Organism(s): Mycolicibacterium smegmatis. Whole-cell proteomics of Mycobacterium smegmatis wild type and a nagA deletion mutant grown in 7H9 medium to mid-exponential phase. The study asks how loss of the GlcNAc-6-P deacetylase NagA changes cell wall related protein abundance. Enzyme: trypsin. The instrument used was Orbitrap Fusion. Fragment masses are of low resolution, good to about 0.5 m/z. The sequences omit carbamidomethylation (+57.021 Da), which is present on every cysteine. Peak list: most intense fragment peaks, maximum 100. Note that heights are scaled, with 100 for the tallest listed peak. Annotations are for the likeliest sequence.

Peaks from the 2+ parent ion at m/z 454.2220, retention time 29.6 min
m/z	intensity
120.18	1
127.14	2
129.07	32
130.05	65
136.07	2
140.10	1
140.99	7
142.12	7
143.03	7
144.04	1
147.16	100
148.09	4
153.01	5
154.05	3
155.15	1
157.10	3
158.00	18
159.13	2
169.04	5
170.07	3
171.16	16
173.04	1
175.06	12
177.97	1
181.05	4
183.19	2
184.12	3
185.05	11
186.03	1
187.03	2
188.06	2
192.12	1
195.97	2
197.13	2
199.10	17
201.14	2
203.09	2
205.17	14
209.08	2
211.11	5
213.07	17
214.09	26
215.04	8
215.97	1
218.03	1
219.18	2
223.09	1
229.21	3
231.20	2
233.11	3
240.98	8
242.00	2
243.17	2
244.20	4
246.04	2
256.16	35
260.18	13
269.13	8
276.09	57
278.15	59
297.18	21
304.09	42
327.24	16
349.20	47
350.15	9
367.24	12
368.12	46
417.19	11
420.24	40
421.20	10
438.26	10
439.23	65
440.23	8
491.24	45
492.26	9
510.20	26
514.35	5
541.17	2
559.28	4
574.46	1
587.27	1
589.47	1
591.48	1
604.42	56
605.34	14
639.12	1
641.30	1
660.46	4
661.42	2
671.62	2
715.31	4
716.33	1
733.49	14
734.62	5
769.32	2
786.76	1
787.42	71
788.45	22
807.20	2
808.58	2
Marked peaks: y1-18 = 129.07, y1 = 147.16, b2-18 = 199.10, a3 or y2 = 276.09, b3 = 304.09, b4 = 417.19, y4 = 491.24, y4 isotope = 492.26, y5 = 604.42, y5 isotope = 605.34
What it could be:
#1 ESSLTNEK [moderate, 80%]
#2 something else [very weak, 20%]
Observed mass: 906.429 Da